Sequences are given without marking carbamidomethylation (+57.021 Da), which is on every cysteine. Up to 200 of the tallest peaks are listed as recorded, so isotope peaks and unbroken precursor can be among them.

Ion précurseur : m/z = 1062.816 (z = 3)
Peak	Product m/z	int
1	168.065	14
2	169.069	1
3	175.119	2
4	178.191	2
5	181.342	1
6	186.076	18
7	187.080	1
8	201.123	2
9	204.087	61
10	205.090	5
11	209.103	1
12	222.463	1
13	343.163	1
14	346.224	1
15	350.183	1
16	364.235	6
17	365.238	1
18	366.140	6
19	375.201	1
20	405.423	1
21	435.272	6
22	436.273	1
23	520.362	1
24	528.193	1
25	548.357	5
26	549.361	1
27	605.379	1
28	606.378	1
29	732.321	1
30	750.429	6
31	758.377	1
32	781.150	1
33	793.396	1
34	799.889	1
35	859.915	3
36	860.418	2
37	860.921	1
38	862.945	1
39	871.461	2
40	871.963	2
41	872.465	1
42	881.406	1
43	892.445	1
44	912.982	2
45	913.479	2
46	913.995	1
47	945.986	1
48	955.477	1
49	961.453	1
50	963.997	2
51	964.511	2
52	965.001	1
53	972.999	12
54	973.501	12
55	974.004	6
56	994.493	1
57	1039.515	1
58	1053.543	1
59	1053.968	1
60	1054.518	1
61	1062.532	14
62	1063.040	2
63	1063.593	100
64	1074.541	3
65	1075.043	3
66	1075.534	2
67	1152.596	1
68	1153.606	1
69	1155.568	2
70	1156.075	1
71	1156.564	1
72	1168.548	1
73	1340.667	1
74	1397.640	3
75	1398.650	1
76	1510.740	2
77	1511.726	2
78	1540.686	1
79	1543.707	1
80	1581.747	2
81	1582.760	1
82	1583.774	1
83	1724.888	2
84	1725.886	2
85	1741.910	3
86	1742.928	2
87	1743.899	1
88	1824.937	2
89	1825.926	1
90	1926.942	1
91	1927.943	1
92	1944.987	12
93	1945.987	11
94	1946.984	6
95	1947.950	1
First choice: LLHALGGDDFLGMLNR carrying about 1445 Da of N-glycan of unsettled composition
Probability: 90%
Next best: -
Observed mass: 3185.426 Da
Assignments: [(175.12, "y1"), (758.38, "y14 2+"), (364.24, "b3"), (435.27, "b4"), (548.36, "b5"), (605.38, "b6"), (892.45, "b9"), (1039.52, "b10"), (1152.60, "b11"), (1340.67, "b13"), (346.22, "b3-H2O"), (520.36, "a5"), (168.07, "oxonium HexNAc-2H2O"), (186.08, "oxonium HexNAc-H2O"), (204.09, "oxonium HexNAc"), (366.14, "oxonium HexHexNAc"), (528.19, "oxonium Hex2HexNAc"), (871.46, "Y0 2+"), (973.00, "Y1 2+"), (1074.54, "Y2 2+"), (1155.57, "Y3 2+"), (1741.91, "Y0"), (1944.99, "Y1"), (209.10, "int. HA"), (343.16, "int. LGGD"), (169.07, "oxonium HexNAc-2H2O isotope"), (187.08, "oxonium HexNAc-H2O isotope"), (205.09, "oxonium HexNAc isotope"), (365.24, "b3 isotope"), (436.27, "b4 isotope"), (549.36, "b5 isotope"), (606.38, "b6 isotope"), (871.96, "Y0 2+ isotope"), (872.47, "Y0 2+ 2nd isotope"), (973.50, "Y1 2+ isotope"), (974.00, "Y1 2+ 2nd isotope"), (1075.04, "Y2 2+ isotope"), (1153.61, "b11 isotope"), (1156.08, "Y3 2+ isotope"), (1742.93, "Y0 isotope"), (1945.99, "Y1 isotope"), (1946.98, "Y1 2nd isotope")]

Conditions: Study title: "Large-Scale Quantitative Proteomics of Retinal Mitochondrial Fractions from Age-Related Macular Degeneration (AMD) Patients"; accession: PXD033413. Biological source: Homo sapiens. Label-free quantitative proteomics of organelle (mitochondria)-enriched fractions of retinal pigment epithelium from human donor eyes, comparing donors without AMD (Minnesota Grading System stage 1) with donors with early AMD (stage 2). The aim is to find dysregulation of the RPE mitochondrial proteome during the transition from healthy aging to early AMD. Conditions of this sample: material: retinal pigment epithelium, organelle-enriched fraction; clinical group: no AMD (Minnesota Grading System stage 1). Proteolysis: trypsin. The experiment used Orbitrap Fusion Lumos as its mass spectrometer.